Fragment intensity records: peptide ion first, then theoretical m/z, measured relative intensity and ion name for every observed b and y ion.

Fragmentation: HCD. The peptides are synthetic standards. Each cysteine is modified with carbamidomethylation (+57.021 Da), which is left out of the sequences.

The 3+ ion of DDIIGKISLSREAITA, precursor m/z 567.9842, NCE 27
191.103 908 y2
231.061 186 b2
304.187 30 y3
344.145 539 b3
421.735 9 b8++
457.229 163 b4
514.251 33 b5
521.793 10 b10++
594.851 20 y11++
599.843 36 b11++
623.362 272 y12++
642.346 42 b6
660.367 23 y6
664.364 304 b12++
679.904 482 y13++
699.883 741 b13++
736.446 200 y14++
747.400 193 y7
755.430 71 b7
756.425 999 b14++
793.959 13 y15++
806.949 387 b15++
842.462 38 b8
860.484 29 y8
947.516 57 y9
1060.600 33 y10

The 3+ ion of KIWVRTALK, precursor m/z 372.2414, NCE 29
147.113 492 y1
216.644 2 y4++
242.186 52 b2
260.197 96 y2
294.695 11 y5++
331.234 23 y3
342.221 11 b5++
344.229 64 y6++
392.745 12 b6++
428.264 142 b7++
428.266 142 b3
432.282 38 y4
437.269 999 y7++
484.806 60 b8++
493.811 842 y8++
527.334 6 b4
588.383 78 y5
687.451 252 y6
784.483 3 b6
855.520 44 b7
873.531 168 y7

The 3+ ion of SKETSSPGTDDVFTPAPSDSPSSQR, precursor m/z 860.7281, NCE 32
173.092 9 b3++
175.119 67 y1
216.134 85 b2
287.651 14 y5++
303.178 23 y2
345.177 39 b3
390.210 22 y3
438.209 7 b9++
446.225 51 b4
480.723 987 y9++
516.241 83 y10++
533.257 68 b5
553.236 39 b11++
564.768 187 y11++
574.294 248 y5
602.770 19 b12++
615.291 92 y12++
620.289 125 b6
661.326 605 y6
676.304 16 b13++
717.341 16 b7
726.828 37 b14++
774.363 22 b8
775.354 14 b15++
776.353 188 y7
859.399 7 b17++
863.385 245 y8
875.411 18 b9
932.421 6 y18++
960.429 999 b19++
960.438 999 y9
980.948 8 y19++
990.437 29 b10
1031.475 171 y10
1105.464 134 b11
1118.504 8 y22++
1128.528 857 y11
1204.533 125 b12
1229.576 94 y12
1351.601 54 b13
1376.644 43 y13
1452.649 72 b14
1620.739 20 b16

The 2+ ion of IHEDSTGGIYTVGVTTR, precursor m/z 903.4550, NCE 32
175.119 103 y1
251.150 978 b2
276.167 35 y2
377.214 111 y3
380.193 381 b3
476.283 28 y4
495.220 183 b4
533.304 253 y5
582.252 62 b5
632.373 104 y6
683.299 33 b6
733.420 176 y7
740.321 20 b7
797.342 118 b8
846.913 681 y16++
896.484 324 y8
910.427 87 b9
1009.568 82 y9
1066.589 164 y10
1073.490 31 b10
1123.611 444 y11
1174.537 15 b11
1224.658 288 y12
1311.690 459 y13
1426.717 573 y14
1555.760 999 y15

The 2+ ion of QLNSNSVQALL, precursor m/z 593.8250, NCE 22
132.102 221 y1
245.186 422 y2
316.223 111 y3
871.427 286 b8
942.464 999 b9
1055.548 233 b10

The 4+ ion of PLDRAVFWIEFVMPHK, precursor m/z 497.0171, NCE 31
147.113 283 y1
191.116 90 y3++
211.144 152 b2
284.172 375 y2
326.692 75 b6++
379.705 124 y6++
381.224 999 y3
400.227 208 b7++
493.266 786 b8++
512.265 438 y4
549.808 238 b9++
611.333 341 y5
614.330 328 b10++
652.378 288 b6
687.864 157 b11++
758.402 445 y6
799.446 835 b7
887.444 233 y7
985.525 650 b8
1227.652 146 b10

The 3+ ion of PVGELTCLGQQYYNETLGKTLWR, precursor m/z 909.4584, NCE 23
175.119 153 y1
197.128 518 b2
254.150 116 b3
383.193 418 b4
496.277 326 b5
575.330 171 y4
597.324 219 b6
690.867 160 y11++
760.446 181 y6
772.399 173 y12++
870.439 268 b8
900.457 657 y14++
928.968 559 y15++
974.578 134 y8
985.510 244 y16++
1065.526 353 y17++
1116.049 578 y18++
1172.591 349 y19++
1265.623 999 y21++

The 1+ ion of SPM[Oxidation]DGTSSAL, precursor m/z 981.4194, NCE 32
185.092 303 b2
203.139 54 y2
290.171 81 y3
332.127 181 b3
447.154 999 b4
478.251 68 y5
504.176 631 b5
535.272 68 y6
605.224 845 b6
650.299 126 y7
692.256 230 b7
779.288 257 b8
797.335 81 y8
850.325 317 b9
894.387 422 y9

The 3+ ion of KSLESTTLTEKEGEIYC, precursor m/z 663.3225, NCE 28
179.048 999 y1
216.134 10 b2
329.218 15 b3
342.112 480 y2
374.198 3 b7++
455.196 15 y3
458.261 41 b4
481.264 9 b9++
545.293 21 b5
609.832 5 b11++
646.341 43 b6
674.354 31 b12++
702.864 28 b13++
747.388 78 b7
767.386 134 b14++
823.928 143 b15++
860.472 115 b8
898.398 22 y7
905.459 81 b16++
961.520 53 b9
1027.440 19 y8
1090.563 78 b10
1128.488 32 y9
1218.658 18 b11
1241.572 4 y10
1347.700 8 b12

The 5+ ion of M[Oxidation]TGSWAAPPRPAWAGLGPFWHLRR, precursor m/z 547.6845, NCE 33
175.119 109 y1
249.090 55 b2
337.859 33 y7+++
457.759 29 y6++
506.285 146 y7++
534.796 297 y8++
591.338 112 y9++
607.338 64 y15+++
619.849 425 y10++
639.688 330 y16+++
650.260 92 b6
655.367 166 y11++
672.039 999 y17+++
695.718 218 y18+++
719.397 87 y19+++
832.452 85 y14++

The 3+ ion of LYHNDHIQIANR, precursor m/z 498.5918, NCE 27
175.119 24 y1
237.145 2 y4++
277.155 64 b2
289.162 17 y2
301.174 17 y5++
357.716 60 y6++
360.199 114 y3
390.675 158 b6++
414.214 64 b3
426.246 58 y7++
447.217 84 b7++
473.283 233 y4
483.759 35 y8++
511.246 122 b8++
528.257 10 b4
540.781 255 y9++
567.788 22 b9++
601.342 346 y5
603.307 8 b10++
609.310 999 y10++
643.283 23 b5
660.328 3 b11++
690.842 219 y11++
714.426 61 y6
780.342 139 b6
851.485 26 y7
893.426 15 b7
966.512 25 y8
1021.485 7 b8
1080.554 19 y9

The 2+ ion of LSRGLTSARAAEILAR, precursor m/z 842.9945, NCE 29
175.119 999 y1
246.156 119 y2
357.224 294 b3
472.324 424 y4
607.336 98 b12++
664.886 165 y13++
742.936 376 y14++
743.441 282 y7
755.939 806 b15++
1213.665 222 b12
1328.765 120 y13